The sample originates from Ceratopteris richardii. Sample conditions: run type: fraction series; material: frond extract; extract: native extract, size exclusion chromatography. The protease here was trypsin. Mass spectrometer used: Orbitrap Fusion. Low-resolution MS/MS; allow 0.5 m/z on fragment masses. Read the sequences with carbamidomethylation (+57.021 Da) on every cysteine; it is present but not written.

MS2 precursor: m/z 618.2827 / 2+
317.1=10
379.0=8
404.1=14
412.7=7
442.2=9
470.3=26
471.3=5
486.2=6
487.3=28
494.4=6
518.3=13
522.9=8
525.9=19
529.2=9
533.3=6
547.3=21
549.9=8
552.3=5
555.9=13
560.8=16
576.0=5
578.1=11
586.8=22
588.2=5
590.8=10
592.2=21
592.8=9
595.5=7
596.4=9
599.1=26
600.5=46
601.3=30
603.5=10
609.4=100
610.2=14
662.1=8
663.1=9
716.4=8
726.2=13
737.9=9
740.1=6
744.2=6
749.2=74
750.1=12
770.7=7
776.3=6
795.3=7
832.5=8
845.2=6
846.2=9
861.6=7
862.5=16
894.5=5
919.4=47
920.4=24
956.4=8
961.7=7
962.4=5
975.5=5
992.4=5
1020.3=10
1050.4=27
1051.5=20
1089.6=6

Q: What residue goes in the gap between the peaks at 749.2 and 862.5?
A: Observed 113.3, residue mass 113.1, matched to leucine or isoleucine (L/I).

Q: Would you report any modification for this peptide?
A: No modification to report.

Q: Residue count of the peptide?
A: Residue count: 11.

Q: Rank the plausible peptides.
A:
1. GQMGLSEEEQK: 0.99

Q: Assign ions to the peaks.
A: 317.1 = b3, 404.1 = y3, 470.3 = b5-NH3, 471.3 = b5-NH3 M+1, 487.3 = b5, 525.9 = y9^2+, 533.3 = y4, 609.4 = precursor-H2O^2+, 662.1 = y5, 749.2 = y6, 750.1 = y6 M+1, 832.5 = b8, 862.5 = y7, 919.4 = y8, 920.4 = y8 M+1, 1050.4 = y9, 1051.5 = y9 M+1

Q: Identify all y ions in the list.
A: y3, y4, y5, y6, y7, y8 and y9.